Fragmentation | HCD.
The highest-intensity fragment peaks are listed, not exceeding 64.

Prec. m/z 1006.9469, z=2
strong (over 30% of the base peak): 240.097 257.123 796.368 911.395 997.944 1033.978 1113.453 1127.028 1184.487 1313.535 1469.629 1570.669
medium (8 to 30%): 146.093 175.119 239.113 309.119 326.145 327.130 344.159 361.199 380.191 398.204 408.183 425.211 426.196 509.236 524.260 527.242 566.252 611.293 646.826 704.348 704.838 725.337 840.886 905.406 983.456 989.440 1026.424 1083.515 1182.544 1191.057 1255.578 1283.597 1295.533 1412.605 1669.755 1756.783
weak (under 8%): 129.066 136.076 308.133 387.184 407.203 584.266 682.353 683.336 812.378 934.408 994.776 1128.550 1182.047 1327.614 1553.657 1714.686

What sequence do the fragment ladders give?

A precursor at m/z 1006.9469 with charge 2+ means a neutral mass of 2011.879 Da.

y-ion series, C-terminus onward, starting at 19.018 (water plus a proton):
y1 175.119: +156.101 = R
y2 361.199: +186.080 = W
y3 524.260: +163.061 = Y
y4 611.293: +87.033 = S
y5 725.337: +114.044 = N
y6 796.368: +71.031 = A
y7 911.395: +115.027 = D
y8 1026.424: +115.029 = D
y9 1113.453: +87.029 = S
y10 1184.487: +71.034 = A
y11 1313.535: +129.048 = E
y12 1412.605: +99.070 = V
y13 1469.629: +57.024 = G
y14 1570.669: +101.040 = T
y15 1669.755: +99.086 = V
y16 1756.783: +87.028 = S
From the final y ion to the whole peptide (MH+): 256.10 = a gap consistent with Q + Q

Series: b; read from: N-terminus; start: a proton (1.007):
b2 257.123: +256.116 = a gap consistent with Q + Q
b3 344.159: +87.036 = S

Result: {256.116}SVTGVEASDDANSYWR, incomplete where a mass is shown.

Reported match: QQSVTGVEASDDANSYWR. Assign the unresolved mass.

256.116: QQ, 256.117 by calculation
The whole peptide comes to 2011.887 Da, against 2011.879 measured.

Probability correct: 99%
Fragment assignments: 136.076 -> immonium Y; 175.119 -> y1; 239.113 -> b2-H2O; 240.097 -> b2-NH3; 257.123 -> b2; 326.145 -> b3-H2O; 327.130 -> b3-NH3; 344.159 -> b3; 361.199 -> y2; 387.184 -> int(TGVE); 425.211 -> b4-H2O; 426.196 -> b4-NH3; 524.260 -> y3; 527.242 -> b5-NH3; 584.266 -> b6-NH3; 611.293 -> y4; 682.353 -> b7-H2O; 683.336 -> b7-NH3; 725.337 -> y5; 796.368 -> y6; 812.378 -> b8-NH3; 911.395 -> y7; 934.408 -> y17-NH3 2+; 997.944 -> parent-H2O 2+; 1026.424 -> y8; 1113.453 -> y9; 1184.487 -> y10; 1295.533 -> y11-H2O; 1313.535 -> y11; 1412.605 -> y12; 1469.629 -> y13; 1553.657 -> y14-NH3; 1570.669 -> y14; 1669.755 -> y15; 1756.783 -> y16